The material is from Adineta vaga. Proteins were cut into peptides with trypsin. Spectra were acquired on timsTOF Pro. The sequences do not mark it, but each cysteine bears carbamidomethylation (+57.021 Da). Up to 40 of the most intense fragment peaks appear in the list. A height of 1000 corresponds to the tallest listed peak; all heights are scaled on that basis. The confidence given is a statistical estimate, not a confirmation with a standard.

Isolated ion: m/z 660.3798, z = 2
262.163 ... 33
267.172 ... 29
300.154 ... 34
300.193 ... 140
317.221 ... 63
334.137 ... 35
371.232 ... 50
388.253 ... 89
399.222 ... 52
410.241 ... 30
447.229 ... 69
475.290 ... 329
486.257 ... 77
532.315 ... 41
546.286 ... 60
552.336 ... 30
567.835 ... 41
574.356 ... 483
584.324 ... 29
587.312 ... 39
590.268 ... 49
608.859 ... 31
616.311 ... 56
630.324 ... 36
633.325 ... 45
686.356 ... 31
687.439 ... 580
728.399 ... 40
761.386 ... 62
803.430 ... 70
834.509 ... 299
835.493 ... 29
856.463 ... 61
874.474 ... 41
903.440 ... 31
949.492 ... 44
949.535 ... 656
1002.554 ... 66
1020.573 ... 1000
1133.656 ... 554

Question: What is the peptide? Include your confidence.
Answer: SVLADFLVSAGLK
Confidence: 99%

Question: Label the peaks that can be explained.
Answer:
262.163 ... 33 [unassigned]
267.172 ... 29 [unassigned]
300.154 ... 34 [int LAD]
300.193 ... 140 [b3+]
317.221 ... 63 [y3+]
334.137 ... 35 [int ADF]
371.232 ... 50 [b4+]
388.253 ... 89 [y4+]
399.222 ... 52 [int VLAD]
410.241 ... 30 [unassigned]
447.229 ... 69 [unassigned]
475.290 ... 329 [y5+]
486.257 ... 77 [b5+]
532.315 ... 41 [unassigned]
546.286 ... 60 [unassigned]
552.336 ... 30 [unassigned]
567.835 ... 41 [unassigned]
574.356 ... 483 [y6+]
584.324 ... 29 [unassigned]
587.312 ... 39 [unassigned]
590.268 ... 49 [unassigned]
608.859 ... 31 [unassigned]
616.311 ... 56 [unassigned]
630.324 ... 36 [unassigned]
633.325 ... 45 [b6+]
686.356 ... 31 [unassigned]
687.439 ... 580 [y7+]
728.399 ... 40 [b7-H2O+]
761.386 ... 62 [unassigned]
803.430 ... 70 [unassigned]
834.509 ... 299 [y8+]
835.493 ... 29 [unassigned]
856.463 ... 61 [unassigned]
874.474 ... 41 [unassigned]
903.440 ... 31 [unassigned]
949.492 ... 44 [unassigned]
949.535 ... 656 [y9+]
1002.554 ... 66 [y10-H2O+]
1020.573 ... 1000 [y10+]
1133.656 ... 554 [y11+]

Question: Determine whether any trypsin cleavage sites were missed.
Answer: Zero.